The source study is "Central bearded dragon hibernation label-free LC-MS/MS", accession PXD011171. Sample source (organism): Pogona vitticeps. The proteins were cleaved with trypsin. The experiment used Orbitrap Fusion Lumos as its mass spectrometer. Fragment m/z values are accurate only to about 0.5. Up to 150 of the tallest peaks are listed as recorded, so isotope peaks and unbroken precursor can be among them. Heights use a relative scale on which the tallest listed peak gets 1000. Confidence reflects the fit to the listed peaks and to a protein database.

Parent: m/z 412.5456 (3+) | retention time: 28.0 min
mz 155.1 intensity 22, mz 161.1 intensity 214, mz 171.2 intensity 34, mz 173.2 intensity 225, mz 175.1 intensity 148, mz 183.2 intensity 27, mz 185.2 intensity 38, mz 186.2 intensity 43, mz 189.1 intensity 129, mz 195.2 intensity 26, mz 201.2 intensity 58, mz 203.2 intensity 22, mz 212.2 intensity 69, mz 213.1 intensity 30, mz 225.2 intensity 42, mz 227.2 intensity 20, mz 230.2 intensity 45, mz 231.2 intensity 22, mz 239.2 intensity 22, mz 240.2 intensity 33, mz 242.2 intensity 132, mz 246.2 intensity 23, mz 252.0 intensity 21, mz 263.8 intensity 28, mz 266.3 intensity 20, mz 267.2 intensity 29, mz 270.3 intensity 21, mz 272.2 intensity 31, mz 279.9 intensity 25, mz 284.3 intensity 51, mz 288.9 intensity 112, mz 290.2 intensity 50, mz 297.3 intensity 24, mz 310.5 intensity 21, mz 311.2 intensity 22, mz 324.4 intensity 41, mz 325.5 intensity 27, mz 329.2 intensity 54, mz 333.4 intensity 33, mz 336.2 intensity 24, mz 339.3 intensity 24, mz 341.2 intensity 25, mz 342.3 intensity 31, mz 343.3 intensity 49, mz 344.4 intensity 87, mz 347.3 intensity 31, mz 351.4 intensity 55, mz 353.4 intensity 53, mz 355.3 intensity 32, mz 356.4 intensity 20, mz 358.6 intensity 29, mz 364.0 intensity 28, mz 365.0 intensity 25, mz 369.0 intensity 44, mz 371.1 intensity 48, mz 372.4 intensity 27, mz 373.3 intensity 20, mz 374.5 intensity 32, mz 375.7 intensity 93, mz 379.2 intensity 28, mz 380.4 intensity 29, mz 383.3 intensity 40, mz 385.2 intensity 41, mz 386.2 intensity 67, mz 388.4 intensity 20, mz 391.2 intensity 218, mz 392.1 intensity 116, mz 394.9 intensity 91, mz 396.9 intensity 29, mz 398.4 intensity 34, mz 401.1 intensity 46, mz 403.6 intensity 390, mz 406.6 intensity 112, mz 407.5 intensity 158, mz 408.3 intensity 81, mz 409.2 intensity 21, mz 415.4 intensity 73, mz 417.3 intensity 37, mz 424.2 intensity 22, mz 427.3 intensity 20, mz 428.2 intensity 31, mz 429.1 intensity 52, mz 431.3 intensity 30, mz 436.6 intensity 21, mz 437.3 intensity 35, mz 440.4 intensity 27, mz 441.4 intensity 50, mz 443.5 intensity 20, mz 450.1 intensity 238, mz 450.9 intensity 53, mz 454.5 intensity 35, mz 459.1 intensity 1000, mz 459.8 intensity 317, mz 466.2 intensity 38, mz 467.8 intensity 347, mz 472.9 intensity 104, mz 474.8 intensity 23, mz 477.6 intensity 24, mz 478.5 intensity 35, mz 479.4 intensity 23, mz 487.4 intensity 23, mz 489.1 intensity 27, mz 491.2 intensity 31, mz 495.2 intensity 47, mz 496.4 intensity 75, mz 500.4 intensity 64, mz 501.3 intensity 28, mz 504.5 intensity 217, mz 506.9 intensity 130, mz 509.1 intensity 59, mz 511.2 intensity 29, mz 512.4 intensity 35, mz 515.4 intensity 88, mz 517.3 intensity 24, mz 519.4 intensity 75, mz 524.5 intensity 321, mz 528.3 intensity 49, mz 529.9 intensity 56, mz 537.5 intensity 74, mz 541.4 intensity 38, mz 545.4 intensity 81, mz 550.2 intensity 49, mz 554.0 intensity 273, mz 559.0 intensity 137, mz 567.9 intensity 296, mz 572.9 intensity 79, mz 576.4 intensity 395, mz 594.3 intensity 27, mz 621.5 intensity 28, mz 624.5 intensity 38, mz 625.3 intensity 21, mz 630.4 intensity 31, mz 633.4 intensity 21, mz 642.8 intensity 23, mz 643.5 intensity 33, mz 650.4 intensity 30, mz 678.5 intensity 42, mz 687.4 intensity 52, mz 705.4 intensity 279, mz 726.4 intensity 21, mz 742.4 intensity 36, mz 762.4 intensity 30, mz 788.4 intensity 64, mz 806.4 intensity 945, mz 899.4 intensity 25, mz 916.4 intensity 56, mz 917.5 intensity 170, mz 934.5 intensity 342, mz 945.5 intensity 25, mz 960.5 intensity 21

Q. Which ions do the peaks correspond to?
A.
mz,ion
161.1,a2
175.1,y1
189.1,b2
288.9,y5(2+)
290.2,y2
391.2,y3
394.9,y7-H2O(2+)
403.6,y7(2+)
406.6,precursor-H2O(3+)
467.8,y8(2+)
515.4,y9-H2O(2+)
524.5,y9(2+)
559.0,y10-H2O(2+)
567.9,y10(2+)
576.4,y5
705.4,y6
806.4,y7
917.5,y8-NH3
934.5,y8

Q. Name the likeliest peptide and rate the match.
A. {"TSIQTEGKTDR": "99%"}

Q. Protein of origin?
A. Catenin alpha-3 isoform X1 (CTNNA3, A0ABM5G0V6), residues 650 to 660.

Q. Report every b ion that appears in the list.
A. b2.

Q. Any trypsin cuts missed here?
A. Yes; the enzyme missed 1, after K8.